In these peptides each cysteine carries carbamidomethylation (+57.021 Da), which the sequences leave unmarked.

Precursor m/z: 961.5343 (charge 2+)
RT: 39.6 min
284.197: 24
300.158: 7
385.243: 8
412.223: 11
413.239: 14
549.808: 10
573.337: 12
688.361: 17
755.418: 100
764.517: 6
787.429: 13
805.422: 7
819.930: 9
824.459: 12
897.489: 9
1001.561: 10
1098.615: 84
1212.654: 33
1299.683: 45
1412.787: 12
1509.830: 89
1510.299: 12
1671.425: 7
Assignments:
ion	m/z
y14 2+	755.418
y14	1509.830
y10	1098.615
y12	1299.683
y11	1212.654
b3	284.197
y6	688.361
b4	413.239
y7	787.429
y13	1412.787
b8	824.459
y5	573.337
y9	1001.561
y10 2+	549.808
y15 2+	819.930
a4	385.243
Suggested sequence: GLLEPLSNPTLVDELVGR - high
Modifications: none
Chemical formula: C85H144N22O28
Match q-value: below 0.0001
From protein: DNA alkylation repair protein (MXAN_6290, Q1CYV7)
Species: Myxococcus xanthus
Observed mass: 1921.054 Da
Residues whose order the peaks leave open: G1-L3, T10-L11, E14-R18

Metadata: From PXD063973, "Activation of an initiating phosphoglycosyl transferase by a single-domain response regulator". In terms of species, the sample is from Myxococcus xanthus DK 1622. Recorded for this sample: strain: DK1622 background; material: cells. The proteins had been digested by trypsin. Tandem mass spectra were obtained on Orbitrap Exploris 480 by means of HCD fragmentation.